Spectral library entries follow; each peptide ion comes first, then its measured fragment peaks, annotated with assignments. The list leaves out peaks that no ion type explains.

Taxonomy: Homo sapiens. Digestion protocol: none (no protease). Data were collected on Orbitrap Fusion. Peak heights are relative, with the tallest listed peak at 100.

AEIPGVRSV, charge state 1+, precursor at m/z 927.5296
155.082 8 int. PG
201.087 7 b2
254.151 11 int. PGV
314.172 6 b3
361.220 4 y3
410.252 4 int. PGVR
460.290 1 y4
468.247 2 b5
517.312 1 y5
539.323 1 a6
567.318 4 b6
597.337 53 y6-NH3
614.363 24 y6
695.423 7 a7
709.439 4 y7-H2O
710.421 9 y7-NH3
723.417 16 b7
727.448 100 y7
782.453 8 a8
810.448 6 b8
838.478 1 y8-H2O
909.518 11 precursor-H2O
910.508 4 precursor-NH3
Est. probability: 99%

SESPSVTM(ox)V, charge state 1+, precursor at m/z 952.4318
189.087 8 a2
201.124 16 y2-CH4SO
217.082 21 b2
247.111 6 y2-H2O
254.114 44 int. SPS-H2O
265.122 40 y2
266.150 47 int. PSV-H2O
270.145 5 int. SVT-H2O
272.124 16 int. SPS
284.161 38 int. PSV
288.156 5 int. SVT
302.172 23 y3-CH4SO
304.115 35 b3
348.159 17 y3-H2O
366.170 79 y3
371.193 11 int. SPSV
383.157 11 b4-H2O
385.208 33 int. PSVT
401.168 7 b4
435.192 4 int. SVTM(ox)
447.227 9 y4-H2O
465.239 11 y4
470.189 22 b5-H2O
488.198 13 b5
532.244 21 int. PSVTM(ox)
534.258 7 y5-H2O
559.277 7 a6
569.258 28 b6-H2O
585.325 28 y6-CH4SO
587.268 16 b6
631.313 21 y6-H2O
649.324 100 y6
670.304 17 b7-H2O
672.357 10 y7-CH4SO
688.313 11 b7
718.343 9 y7-H2O
736.357 18 y7
771.350 5 b8-CH4SO
817.340 7 b8-H2O
835.351 4 b8
888.429 7 precursor-CH4SO
Est. probability: 99%